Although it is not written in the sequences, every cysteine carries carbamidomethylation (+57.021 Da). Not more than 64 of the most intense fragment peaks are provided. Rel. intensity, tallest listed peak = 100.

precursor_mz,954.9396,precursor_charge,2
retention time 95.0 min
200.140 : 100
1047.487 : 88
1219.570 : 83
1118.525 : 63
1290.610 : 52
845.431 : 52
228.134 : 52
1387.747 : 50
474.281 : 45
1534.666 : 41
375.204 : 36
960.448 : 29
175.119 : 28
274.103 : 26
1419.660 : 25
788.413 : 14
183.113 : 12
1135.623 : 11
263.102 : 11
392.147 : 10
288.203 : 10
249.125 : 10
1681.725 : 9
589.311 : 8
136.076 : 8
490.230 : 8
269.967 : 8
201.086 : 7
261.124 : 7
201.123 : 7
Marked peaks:
y1 175.119
a2 200.140
int EA 201.086
b2 228.134
int FD 263.102
int ASD 274.103
y2 288.203
b3 375.204
int FDE 392.147
y3 474.281
b4 490.230
y4 589.311
y7 788.413
y8 845.431
y9 960.448
y10 1047.487
y11 1118.525
y12 1219.570
y13 1290.610
y14 1419.660
y15 1534.666
y16 1681.725
Peptide call: NLFDEATASDGGAADWLR
Conf.: 99%
Modified residues: none
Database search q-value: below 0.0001
Order taken from the database: N1-L2, G12-A14

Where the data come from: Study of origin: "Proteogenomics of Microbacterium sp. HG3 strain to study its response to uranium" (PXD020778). Sample source (organism): Microbacterium sp. Experimental condition: strain: HG3. Cleaved with trypsin. Acquired on Q Exactive HF.